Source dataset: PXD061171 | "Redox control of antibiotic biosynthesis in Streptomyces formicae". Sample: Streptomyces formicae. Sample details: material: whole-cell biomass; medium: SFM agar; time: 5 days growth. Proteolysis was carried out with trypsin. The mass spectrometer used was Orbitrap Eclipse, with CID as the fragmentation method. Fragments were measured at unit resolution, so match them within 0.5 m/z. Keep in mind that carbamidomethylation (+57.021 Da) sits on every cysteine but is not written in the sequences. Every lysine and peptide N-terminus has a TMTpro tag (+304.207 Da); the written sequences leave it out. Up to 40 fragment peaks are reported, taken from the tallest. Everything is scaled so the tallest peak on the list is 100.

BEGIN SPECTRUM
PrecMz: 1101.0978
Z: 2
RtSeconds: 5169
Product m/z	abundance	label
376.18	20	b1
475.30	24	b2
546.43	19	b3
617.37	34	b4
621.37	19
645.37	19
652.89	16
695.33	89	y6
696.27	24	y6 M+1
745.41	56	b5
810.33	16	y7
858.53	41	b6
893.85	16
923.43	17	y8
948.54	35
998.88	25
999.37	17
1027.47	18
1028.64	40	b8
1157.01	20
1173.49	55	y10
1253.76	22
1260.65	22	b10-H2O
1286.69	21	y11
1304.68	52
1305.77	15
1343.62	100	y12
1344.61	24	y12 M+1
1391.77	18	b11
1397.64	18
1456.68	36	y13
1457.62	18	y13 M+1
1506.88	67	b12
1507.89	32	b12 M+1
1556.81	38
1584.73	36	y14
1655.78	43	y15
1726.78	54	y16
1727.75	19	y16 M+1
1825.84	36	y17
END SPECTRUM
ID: AVAAQLGLSYLDTGAQYR (firm, 99%)
Molecular formula: C92[13C]7H158N24[15N]2O30
Error: -0.1 ppm
Backbone bonds with an ion: 11 of 17
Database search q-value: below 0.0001
Protein: Cytidylate kinase (cmk, A0A291Q5A8)
Organism: Streptomyces formicae
Precursor neutral mass: 2200.181 Da